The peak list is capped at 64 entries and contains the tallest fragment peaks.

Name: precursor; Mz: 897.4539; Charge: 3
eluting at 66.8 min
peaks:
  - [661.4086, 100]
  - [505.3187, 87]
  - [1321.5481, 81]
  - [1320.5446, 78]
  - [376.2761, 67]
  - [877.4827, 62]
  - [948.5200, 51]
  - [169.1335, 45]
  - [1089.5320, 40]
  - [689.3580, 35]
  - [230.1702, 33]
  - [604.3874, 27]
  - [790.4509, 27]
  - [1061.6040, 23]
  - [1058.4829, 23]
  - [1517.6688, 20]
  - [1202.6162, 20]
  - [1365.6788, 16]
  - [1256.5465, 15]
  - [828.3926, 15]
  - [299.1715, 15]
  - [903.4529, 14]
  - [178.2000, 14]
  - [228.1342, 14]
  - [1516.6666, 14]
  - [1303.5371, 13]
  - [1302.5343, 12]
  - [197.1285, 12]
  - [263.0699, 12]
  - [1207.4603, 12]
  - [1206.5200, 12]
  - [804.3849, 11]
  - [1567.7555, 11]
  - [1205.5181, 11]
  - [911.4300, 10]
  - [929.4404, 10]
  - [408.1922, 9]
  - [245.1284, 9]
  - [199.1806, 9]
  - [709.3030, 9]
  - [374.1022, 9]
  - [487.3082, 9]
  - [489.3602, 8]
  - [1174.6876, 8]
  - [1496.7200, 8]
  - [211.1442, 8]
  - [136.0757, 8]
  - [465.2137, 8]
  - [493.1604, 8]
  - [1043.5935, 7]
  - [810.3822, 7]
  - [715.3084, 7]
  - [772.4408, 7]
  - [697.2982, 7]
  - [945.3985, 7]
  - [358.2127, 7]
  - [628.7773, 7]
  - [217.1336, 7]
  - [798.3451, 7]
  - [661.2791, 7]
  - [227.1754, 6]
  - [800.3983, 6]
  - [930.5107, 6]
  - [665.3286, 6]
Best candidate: IPFYGSYTEM[+15.9949]DPVIIASEGVEK[+229.1629] (confidence 98%)
Mods: oxidation on M10 and a TMT 6/10/11-plex tag on K22
Formula: C120[13C]4H189N24[15N]O39S
Monoisotopic mass: 2689.3400 Da
Precursor error: -0.0 ppm
Intensity explained: 79%
Precursor neutral mass: 2689.340 Da
Residues the ladder does not order: I1-P2, Y4-S6, P12-V13
Ion assignments:
Y immonium	136.0757
internal PV-CO	169.1335
internal PV	197.1285
internal II-CO	199.1806
b2	211.1442
internal PF-CO	217.1336
internal II	227.1754
intact tag	230.1702
internal PF	245.1284
internal M[+15.9949]D	263.0699
b3	358.2127
y1	376.2761
internal PFY	408.1922
internal PFYG	465.2137
y2-H2O	487.3082
internal TEM[+15.9949]D	493.1604
y2	505.3187
y3	604.3874
y4	661.4086
b6	665.3286
internal PFYGSY	715.3084
y5-H2O	772.4408
y5	790.4509
a7	800.3983
b7-H2O	810.3822
b7	828.3926
y6	877.4827
b8-H2O	911.4300
b8	929.4404
y7-H2O	930.5107
y7	948.5200
y8-H2O	1043.5935
b9	1058.4829
y8	1061.6040
y9	1174.6876
b10	1205.5181
b10+i	1206.5200
b11-CH4SO	1256.5465
b11-H2O	1302.5343
b11-H2O+i	1303.5371
b11	1320.5446
b11+i	1321.5481
b13	1516.6666
b13+i	1517.6688

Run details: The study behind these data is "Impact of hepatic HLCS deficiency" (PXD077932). The biological source of the sample is Mus musculus. Peptides were produced with trypsin as the protease. Mass spectrometer Orbitrap Fusion Lumos, fragmentation HCD.